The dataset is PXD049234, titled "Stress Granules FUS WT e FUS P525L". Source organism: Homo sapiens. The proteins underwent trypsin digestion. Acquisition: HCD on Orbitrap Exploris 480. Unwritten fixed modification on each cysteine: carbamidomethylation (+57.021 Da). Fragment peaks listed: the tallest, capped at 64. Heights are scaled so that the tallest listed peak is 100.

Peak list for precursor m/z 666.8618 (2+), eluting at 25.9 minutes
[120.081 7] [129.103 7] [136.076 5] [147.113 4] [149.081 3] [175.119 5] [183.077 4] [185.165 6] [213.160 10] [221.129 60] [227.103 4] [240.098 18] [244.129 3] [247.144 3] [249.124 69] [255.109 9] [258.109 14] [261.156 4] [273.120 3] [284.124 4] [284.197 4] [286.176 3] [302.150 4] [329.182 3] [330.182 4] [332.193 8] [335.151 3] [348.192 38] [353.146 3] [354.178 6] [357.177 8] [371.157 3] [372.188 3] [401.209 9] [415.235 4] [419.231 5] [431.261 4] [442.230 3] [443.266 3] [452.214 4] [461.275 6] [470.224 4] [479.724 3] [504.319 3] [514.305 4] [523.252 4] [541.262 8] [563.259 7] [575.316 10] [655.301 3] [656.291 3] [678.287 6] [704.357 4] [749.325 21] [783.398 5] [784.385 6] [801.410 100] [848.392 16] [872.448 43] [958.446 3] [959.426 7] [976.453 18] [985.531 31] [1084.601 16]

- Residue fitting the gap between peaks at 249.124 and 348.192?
  The residue matching the gap of 99.068 is valine (V), residue mass 99.068.

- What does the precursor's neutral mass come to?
  1331.709 Da, which is the difference m/z − 1.00728 multiplied by 2.

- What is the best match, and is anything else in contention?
  TFVLAPEGSVANK
Chance of being right: 99%

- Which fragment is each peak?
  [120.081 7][immonium F] [129.103 7][y1-H2O] [136.076 5][?] [147.113 4][y1] [149.081 3][?] [175.119 5][?] [183.077 4][?] [185.165 6][internal-VL-CO] [213.160 10][internal-VL] [221.129 60][a2] [227.103 4][internal-PE] [240.098 18][?] [244.129 3][y2-NH3] [247.144 3][internal-FV] [249.124 69][b2] [255.109 9][?] [258.109 14][?] [261.156 4][y2] [273.120 3][?] [284.124 4][internal-PEG] [284.197 4][internal-VLA] [286.176 3][?] [302.150 4][?] [329.182 3][?] [330.182 4][b3-H2O] [332.193 8][y3] [335.151 3][?] [348.192 38][b3] [353.146 3][?] [354.178 6][?] [357.177 8][?] [371.157 3][internal-PEGS] [372.188 3][internal-SVAN] [401.209 9][y8²⁺] [415.235 4][?] [419.231 5][?] [431.261 4][y4] [442.230 3][?] [443.266 3][b4-H2O] [452.214 4][?] [461.275 6][b4] [470.224 4][internal-PEGSV] [479.724 3][?] [504.319 3][?] [514.305 4][b5-H2O] [523.252 4][?] [541.262 8][internal-PEGSVA] [563.259 7][?] [575.316 10][y6] [655.301 3][?] [656.291 3][?] [678.287 6][?] [704.357 4][y7] [749.325 21][?] [783.398 5][y8-H2O] [784.385 6][y8-NH3] [801.410 100][y8] [848.392 16][?] [872.448 43][y9] [958.446 3][?] [959.426 7][?] [976.453 18][?] [985.531 31][y10] [1084.601 16][y11]

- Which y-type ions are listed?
  y1, y2, y3, y4, y6, y7, y8, y9, y10 and y11.

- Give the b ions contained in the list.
  b2, b3 and b4.

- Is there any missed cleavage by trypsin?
  No missed cleavages.